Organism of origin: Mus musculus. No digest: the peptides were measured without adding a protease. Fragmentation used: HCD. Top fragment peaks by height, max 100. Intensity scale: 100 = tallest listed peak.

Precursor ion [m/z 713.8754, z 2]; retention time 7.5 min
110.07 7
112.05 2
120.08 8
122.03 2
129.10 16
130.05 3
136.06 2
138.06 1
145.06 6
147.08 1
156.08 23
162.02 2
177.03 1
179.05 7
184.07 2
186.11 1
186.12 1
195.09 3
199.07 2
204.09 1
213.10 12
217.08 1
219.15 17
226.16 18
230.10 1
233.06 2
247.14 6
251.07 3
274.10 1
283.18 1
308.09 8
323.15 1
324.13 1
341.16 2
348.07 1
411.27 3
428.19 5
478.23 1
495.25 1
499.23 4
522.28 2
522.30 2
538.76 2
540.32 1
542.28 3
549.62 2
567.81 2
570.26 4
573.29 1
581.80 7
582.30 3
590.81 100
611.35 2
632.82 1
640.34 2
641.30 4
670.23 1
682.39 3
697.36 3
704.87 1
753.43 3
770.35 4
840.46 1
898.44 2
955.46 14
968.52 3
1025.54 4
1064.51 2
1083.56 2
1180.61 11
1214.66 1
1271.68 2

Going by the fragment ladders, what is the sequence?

Precursor m/z 713.8754 at 2+ works out to 1425.736 Da neutral mass.

y ions in order from the C-terminus, measured from water plus a proton (19.018):
y1 156.08: +137.06 = H
y2 213.10: +57.02 = G
y3 341.16: +128.06 = Q
y4 428.19: +87.03 = S
y5 499.23: +71.04 = A
y6 570.26: +71.03 = A
y7 641.30: +71.04 = A
y8 770.35: +129.05 = E
y9 898.44: +128.09 = K
y10 955.46: +57.02 = G
y11 1083.56: +128.10 = K
y12 1180.61: +97.05 = P
Step from the final y ion to the whole peptide (MH+): 246.13 = possibly F + V (order not shown)

The b ladder begins at 1.007 (a proton) and is read from the N-terminus:
b2 247.14: +246.13 = possibly F + V (order not shown)
b? 1214.66: +967.52 = a stretch of undetermined residues
b? 1271.68: +57.02 = G
Beyond the last b ion, up to the whole peptide (MH+, less water): 137.05 = H

Together the steps give [246.13 Da]PKGKEAAASQGH, with each open stretch written as its mass.

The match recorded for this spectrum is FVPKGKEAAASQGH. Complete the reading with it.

The gap of 246.13 is FV, calculated 246.137.
The whole peptide comes to 1425.736 Da, against 1425.736 measured.

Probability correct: 0.99
Matched peaks: 110.07 imm H | 120.08 imm F | 156.08 y1+ | 186.12 int KG | 195.09 y2-H2O+ | 213.10 y2+ | 219.15 a2+ | 226.16 int PK | 247.14 b2+ | 283.18 int PKG | 323.15 y3-H2O+ | 324.13 y3-NH3+ | 341.16 y3+ | 411.27 int PKGK | 428.19 y4+ | 478.23 y10++ | 499.23 y5+ | 540.32 int PKGKE | 542.28 y11++ | 570.26 y6+ | 581.80 y12-H2O++ | 582.30 y12-NH3++ | 590.81 y12++ | 611.35 int PKGKEA | 640.34 y13++ | 641.30 y7+ | 704.87 precursor-H2O++ | 770.35 y8+ | 840.46 b8-NH3+ | 898.44 y9+ | 955.46 y10+ | 1083.56 y11+ | 1180.61 y12+ | 1214.66 b12+ | 1271.68 b13+